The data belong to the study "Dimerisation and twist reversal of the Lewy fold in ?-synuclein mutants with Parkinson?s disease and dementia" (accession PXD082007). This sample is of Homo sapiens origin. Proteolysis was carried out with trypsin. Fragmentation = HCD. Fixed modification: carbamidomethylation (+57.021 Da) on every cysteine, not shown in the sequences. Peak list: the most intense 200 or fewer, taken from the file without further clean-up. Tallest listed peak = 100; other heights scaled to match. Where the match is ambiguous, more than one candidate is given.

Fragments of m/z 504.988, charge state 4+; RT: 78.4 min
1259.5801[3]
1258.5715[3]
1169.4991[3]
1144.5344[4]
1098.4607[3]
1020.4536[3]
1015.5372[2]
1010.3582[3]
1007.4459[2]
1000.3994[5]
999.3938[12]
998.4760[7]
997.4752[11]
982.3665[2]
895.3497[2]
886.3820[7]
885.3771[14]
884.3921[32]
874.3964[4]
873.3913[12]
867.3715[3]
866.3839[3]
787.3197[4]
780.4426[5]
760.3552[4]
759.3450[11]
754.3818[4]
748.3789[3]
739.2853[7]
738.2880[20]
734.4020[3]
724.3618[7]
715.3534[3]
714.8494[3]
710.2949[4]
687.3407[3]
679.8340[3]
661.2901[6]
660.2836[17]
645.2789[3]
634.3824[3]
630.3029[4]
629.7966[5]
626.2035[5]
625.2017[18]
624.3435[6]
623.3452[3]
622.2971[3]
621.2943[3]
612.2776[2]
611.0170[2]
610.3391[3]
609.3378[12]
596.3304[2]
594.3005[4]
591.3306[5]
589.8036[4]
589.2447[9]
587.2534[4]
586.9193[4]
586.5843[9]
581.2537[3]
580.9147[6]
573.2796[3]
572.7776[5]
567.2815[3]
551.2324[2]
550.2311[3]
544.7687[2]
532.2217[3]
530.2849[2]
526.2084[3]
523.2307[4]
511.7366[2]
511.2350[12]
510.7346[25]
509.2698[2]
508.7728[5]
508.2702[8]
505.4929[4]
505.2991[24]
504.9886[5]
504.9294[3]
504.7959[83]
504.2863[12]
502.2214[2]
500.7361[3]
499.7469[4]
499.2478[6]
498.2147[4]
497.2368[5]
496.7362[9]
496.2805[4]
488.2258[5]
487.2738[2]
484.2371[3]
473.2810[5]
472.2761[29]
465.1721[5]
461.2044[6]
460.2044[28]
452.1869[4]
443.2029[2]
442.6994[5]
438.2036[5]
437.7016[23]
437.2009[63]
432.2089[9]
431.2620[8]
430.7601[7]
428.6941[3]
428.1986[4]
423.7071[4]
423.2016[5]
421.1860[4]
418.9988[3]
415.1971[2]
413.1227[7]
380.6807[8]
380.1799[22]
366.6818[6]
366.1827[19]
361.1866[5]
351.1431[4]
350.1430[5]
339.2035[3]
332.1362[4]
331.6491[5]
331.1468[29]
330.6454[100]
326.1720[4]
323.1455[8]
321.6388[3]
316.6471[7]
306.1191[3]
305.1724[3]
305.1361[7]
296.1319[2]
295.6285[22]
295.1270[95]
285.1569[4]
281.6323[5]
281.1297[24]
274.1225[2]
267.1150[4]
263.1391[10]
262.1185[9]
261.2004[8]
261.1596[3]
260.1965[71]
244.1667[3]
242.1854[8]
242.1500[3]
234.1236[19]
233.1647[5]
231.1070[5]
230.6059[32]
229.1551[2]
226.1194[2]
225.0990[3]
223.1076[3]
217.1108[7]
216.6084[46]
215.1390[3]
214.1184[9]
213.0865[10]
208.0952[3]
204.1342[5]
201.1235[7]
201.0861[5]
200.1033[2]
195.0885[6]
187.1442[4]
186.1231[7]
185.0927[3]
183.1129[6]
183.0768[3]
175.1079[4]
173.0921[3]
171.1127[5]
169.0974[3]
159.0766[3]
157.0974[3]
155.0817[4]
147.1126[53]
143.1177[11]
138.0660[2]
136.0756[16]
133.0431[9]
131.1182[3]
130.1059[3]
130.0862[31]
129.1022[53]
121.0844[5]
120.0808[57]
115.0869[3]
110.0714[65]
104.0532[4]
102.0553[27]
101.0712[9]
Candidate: HGQHEAVNFICDHPDIK 99%
PTMs: only the fixed ones; Elemental formula: C87H129N27O27S; Bonds covered: 14 of 16; Order taken from the database: H1-G2, P14-D15
Marked peaks: 147.1126 y1 | 260.1965 y2 | 472.2761 y4 | 609.3378 y5 | 305.1724 y5(2+) | 724.3618 y6 | 884.3921 y7 | 442.6994 y7(2+) | 997.4752 y8 | 1144.5344 y9 | 572.7776 y9(2+) | 629.7966 y10(2+) | 714.8494 y12(2+) | 195.0885 b2 | 323.1455 b3 | 460.2044 b4 | 230.6059 b4(2+) | 589.2447 b5 | 295.1270 b5(2+) | 660.2836 b6 | 330.6454 b6(2+) | 759.3450 b7 | 380.1799 b7(2+) | 873.3913 b8 | 437.2009 b8(2+) | 1020.4536 b9 | 510.7346 b9(2+) | 567.2815 b10(2+) | 586.5843 b15(3+) | 129.1022 y1-H2O | 130.0862 y1-NH3 | 242.1854 y2-H2O | 866.3839 y7-H2O | 867.3715 y7-NH3 | 305.1361 b3-H2O | 306.1191 b3-NH3 | 321.6388 b6-H2O(2+) | 428.1986 b8-H2O(2+) | 502.2214 b9-NH3(2+) | 432.2089 a4 | 500.7361 p-NH3(4+) | 504.9886 p(4+) | 143.1177 internal AV-CO | 171.1127 internal AV | 173.0921 internal EA-CO | 183.0768 internal EA-H2O | 185.0927 internal PD-CO | 186.1231 internal VN-CO | 201.0861 internal EA | 213.0865 internal PD | 214.1184 internal VN | 233.1647 internal FI-CO | 234.1236 internal NF-CO | 261.1596 internal FI | 262.1185 internal NF | 274.1225 internal IC | 285.1569 internal AVN | 326.1720 internal PDI | 350.1430 internal DHP | 361.1866 internal VNF | 413.1227 internal CDH | 452.1869 internal GQHE | 465.1721 internal DHPD | 526.2084 internal ICDH | 101.0712 immonium Q | 102.0553 immonium E | 110.0714 immonium H | 120.0808 immonium F | 133.0431 immonium C(cam) | 121.0844 immonium F isotope | 130.1059 y1-H2O isotope | 231.1070 b4(2+) isotope | 261.2004 y2 isotope | 295.6285 b5(2+) isotope | 296.1319 b5(2+) 2nd isotope | 331.1468 b6(2+) isotope | 331.6491 b6(2+) 2nd isotope | 380.6807 b7(2+) isotope | 437.7016 b8(2+) isotope | 438.2036 b8(2+) 2nd isotope | 443.2029 y7(2+) isotope | 461.2044 b4 isotope | 473.2810 y4 isotope | 511.2350 b9(2+) isotope | 511.7366 b9(2+) 2nd isotope | 573.2796 y9(2+) isotope | 586.9193 b15(3+) isotope | 587.2534 b15(3+) 2nd isotope | 610.3391 y5 isotope | 630.3029 y10(2+) isotope | 661.2901 b6 isotope | 715.3534 y12(2+) isotope | 760.3552 b7 isotope | 874.3964 b8 isotope | 998.4760 y8 isotope